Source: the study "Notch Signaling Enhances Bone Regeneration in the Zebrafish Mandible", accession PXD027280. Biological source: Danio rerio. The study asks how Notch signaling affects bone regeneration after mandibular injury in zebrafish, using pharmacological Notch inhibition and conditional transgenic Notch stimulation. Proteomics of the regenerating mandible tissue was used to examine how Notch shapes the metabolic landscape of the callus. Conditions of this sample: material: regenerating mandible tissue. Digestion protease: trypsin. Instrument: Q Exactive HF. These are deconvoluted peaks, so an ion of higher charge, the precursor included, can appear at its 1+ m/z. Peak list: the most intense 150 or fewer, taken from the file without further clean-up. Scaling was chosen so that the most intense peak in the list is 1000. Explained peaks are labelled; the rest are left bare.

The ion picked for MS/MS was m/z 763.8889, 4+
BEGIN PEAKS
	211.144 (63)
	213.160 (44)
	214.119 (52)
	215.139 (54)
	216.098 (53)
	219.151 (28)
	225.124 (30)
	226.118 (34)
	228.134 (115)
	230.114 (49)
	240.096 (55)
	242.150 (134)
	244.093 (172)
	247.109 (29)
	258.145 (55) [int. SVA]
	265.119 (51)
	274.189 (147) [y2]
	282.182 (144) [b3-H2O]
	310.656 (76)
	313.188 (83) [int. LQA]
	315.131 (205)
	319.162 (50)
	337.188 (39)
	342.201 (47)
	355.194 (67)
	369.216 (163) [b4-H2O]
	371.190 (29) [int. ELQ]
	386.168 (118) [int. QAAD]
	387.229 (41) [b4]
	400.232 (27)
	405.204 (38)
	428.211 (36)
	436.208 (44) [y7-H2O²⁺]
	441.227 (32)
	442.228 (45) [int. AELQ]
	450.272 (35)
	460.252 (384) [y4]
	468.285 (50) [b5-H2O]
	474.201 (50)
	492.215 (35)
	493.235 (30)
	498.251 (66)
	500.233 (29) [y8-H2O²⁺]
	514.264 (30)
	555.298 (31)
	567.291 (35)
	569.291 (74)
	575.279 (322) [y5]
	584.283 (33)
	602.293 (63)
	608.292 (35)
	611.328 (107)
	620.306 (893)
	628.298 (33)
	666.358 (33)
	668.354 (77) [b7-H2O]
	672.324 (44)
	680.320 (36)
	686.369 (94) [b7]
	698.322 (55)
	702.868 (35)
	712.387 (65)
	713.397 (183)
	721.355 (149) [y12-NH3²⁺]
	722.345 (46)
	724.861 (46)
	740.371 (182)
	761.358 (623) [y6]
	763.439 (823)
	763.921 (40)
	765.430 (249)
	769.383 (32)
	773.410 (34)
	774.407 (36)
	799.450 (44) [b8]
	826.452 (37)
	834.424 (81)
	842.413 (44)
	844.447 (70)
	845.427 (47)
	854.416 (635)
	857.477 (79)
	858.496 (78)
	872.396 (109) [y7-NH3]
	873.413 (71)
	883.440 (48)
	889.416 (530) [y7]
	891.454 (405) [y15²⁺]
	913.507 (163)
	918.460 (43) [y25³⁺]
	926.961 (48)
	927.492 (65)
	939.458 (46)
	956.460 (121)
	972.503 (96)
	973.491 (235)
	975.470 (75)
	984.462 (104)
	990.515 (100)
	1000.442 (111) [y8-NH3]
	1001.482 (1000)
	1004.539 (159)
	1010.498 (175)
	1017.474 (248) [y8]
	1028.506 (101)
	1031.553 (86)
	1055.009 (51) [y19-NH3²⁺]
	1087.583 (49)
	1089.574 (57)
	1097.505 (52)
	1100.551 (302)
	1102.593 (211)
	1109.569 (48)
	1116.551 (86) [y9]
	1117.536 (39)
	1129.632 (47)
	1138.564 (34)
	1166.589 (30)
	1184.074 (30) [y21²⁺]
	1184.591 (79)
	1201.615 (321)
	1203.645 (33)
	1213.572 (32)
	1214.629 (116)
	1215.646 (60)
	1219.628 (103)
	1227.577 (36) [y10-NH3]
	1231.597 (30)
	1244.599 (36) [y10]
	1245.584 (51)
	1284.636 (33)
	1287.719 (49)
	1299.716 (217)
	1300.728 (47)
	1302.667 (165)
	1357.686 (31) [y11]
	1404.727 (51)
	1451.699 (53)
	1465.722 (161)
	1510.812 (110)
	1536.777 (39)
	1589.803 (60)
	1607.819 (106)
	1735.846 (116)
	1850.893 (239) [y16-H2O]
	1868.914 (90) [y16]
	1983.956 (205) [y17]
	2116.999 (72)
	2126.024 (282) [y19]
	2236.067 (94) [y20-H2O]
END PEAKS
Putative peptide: VSLSVAELQAADSVSHTLQVQQWDGEVR
Confidence: 0.90
Theoretical neutral mass: 3051.5261 Da; Explained intensity: 31%; From protein: Ubiquitin carboxyl-terminal hydrolase (usp5, Q1MT86); Position in protein: 145-172; Species: Danio rerio